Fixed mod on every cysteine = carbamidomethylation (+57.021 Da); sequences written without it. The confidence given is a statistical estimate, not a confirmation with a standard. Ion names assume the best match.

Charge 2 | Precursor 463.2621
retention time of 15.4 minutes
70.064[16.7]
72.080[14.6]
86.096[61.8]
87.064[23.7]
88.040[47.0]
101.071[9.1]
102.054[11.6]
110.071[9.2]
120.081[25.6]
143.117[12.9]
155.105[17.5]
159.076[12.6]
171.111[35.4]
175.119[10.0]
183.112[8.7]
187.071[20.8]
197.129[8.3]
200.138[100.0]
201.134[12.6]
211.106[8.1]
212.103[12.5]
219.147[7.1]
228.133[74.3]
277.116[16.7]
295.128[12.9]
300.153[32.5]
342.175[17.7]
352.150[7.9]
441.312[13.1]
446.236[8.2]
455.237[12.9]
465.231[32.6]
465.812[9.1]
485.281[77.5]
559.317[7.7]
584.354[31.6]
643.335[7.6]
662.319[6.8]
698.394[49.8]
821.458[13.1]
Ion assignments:
ion	m/z
immonium P	70.06
immonium V	72.08
immonium L/I	86.10
y1+	175.12
VP internal	197.13
a2+	200.14
b2-NH3+	211.11
PN internal	212.10
b2+	228.13
b3+	342.18
y4+	485.28
y5+	584.35
y6+	698.39
Proposed peptide: NLNVPNVR, probable
PTMs: none
Calculated mass: 924.5141 Da
Share of listed intensity explained: 53%
Cleavages seen: 4 of 7
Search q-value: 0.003
Order not shown by the fragments: N1-L2, P5-V7

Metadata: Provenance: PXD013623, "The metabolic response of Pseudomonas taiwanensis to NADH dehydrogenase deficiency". Species sampled: Pseudomonas taiwanensis. The study tests whether the three respiratory-chain NADH dehydrogenases of the obligate aerobe Pseudomonas taiwanensis are essential, and how knocking out their genes affects physiology and metabolism. Proteomes of wild type and knockout strains were sampled at early, mid and late exponential growth. Experimental condition: strain: VLB120; material: cells. Digestion: trypsin. Tandem mass spectra were obtained on 6550 iFunnel Q-TOF LC/MS.